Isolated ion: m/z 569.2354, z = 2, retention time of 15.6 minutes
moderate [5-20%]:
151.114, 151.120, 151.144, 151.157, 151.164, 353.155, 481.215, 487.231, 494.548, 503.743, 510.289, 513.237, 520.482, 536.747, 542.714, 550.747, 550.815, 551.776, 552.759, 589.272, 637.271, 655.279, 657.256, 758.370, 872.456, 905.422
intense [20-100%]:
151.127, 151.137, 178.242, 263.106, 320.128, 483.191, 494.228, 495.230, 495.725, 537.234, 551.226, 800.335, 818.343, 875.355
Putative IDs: {"SQHQSSYGPM[+15.9949]": "99%"}
PTMs: oxidation on M10; Molecular formula: C46H68N14O18S; Calculated mass: 1136.4557 Da; Precursor mass error: +0.5 ppm; Intensity explained: 43%; Bond coverage: 5 of 9; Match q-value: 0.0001; Precursor neutral mass: 1136.456 Da
Peaks accounted for: b7 (818.343), y3 (320.128), y2 (263.106), b7-18 (800.335), b5-17 (551.226), y4 (483.191), parent-64^2+ (537.234), b6 (655.279), b4 (481.215), b6-18 (637.271), y6 (657.256), b3 (353.155)

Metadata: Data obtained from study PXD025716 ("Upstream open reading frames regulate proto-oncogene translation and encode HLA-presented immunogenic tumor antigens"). The sample was prepared from Homo sapiens. Recorded for this sample: material: CD34-enriched hematopoietic progenitor cells from mobilized blood; clinical group: benign (no hematological malignancy); extract: HLA class I peptides (W6/32 immunoaffinity); method: nano-LC-MS/MS, Orbitrap Fusion Lumos, CID, positive. Digestion enzyme: none used. Fragmentation by CID.